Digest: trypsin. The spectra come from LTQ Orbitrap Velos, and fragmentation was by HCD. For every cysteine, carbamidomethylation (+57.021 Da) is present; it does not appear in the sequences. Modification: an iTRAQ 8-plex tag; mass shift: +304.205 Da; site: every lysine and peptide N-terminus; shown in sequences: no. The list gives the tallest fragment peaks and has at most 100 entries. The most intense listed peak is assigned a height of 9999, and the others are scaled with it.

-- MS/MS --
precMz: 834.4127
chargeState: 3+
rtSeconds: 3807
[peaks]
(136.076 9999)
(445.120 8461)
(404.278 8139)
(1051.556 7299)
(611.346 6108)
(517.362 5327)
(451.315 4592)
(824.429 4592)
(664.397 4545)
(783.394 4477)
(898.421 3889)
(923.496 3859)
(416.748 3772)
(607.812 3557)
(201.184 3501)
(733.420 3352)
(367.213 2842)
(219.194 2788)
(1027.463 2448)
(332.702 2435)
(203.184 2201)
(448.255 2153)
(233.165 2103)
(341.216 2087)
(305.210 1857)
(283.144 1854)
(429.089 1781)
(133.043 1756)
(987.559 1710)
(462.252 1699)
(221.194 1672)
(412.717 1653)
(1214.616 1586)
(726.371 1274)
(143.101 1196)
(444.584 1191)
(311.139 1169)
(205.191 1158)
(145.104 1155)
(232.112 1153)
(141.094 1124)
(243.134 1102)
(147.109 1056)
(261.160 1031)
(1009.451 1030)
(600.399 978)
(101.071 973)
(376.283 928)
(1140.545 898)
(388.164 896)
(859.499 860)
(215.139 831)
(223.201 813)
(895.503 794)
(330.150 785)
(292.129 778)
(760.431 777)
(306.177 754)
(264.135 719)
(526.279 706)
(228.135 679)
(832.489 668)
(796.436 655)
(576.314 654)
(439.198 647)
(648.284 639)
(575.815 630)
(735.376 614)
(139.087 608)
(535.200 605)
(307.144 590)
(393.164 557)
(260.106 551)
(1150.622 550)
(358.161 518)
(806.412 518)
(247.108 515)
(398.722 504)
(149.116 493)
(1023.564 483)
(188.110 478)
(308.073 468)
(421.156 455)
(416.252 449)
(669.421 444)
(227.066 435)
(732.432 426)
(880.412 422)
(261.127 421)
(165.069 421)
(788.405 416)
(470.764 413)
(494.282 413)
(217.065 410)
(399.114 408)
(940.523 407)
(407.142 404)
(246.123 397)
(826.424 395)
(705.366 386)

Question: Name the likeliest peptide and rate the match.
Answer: VLM(ox)CVQYFLEDGDCK, 0.99

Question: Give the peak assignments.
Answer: 101.07 immonium Q | 133.04 immonium C(cam) | 136.08 immonium Y | 215.14 int(LE-CO) | 228.14 int(VQ) | 232.11 int(CV-CO) | 233.17 int(FL-CO) | 243.13 int(LE) | 260.11 int(CV) | 261.13 int(LM(ox)) | 261.16 int(FL) | 264.14 int(QY-CO) | 283.14 int(YF-CO) | 292.13 int(QY) | 305.21 tag ion | 306.18 y2^2+ | 308.07 int(M(ox)C) | 311.14 int(YF) | 358.16 int(LED) | 376.28 a1 | 388.16 int(CVQ) | 404.28 b1 | 407.14 int(M(ox)CV) | 421.16 int(LM(ox)C) | 439.20 int(QYF) | 451.32 y1 | 517.36 b2 | 535.20 int(M(ox)CVQ) | 600.40 b3-CH4SO | 611.35 y2 | 664.40 b3 | 726.37 y3 | 760.43 b4-CH4SO | 783.39 y4 | 796.44 a4 | 806.41 b4-H2O | 824.43 b4 | 859.50 b5-CH4SO | 880.41 y5-H2O | 895.50 a5 | 898.42 y5 | 923.50 b5 | 987.56 b6-CH4SO | 1009.45 y6-H2O | 1023.56 a6 | 1027.46 y6 | 1051.56 b6 | 1140.55 y7 | 1150.62 b7-CH4SO | 1214.62 b7

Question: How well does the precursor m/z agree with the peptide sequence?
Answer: The calculated m/z is 834.4160, so the error is -4.0 ppm.

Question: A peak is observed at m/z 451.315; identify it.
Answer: The peak at m/z 451.315 is the ion y1, which here means the last residue (K), charge 1+.

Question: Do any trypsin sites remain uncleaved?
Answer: There are none.

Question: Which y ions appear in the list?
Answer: y1, y2, y3, y4, y5, y6 and y7.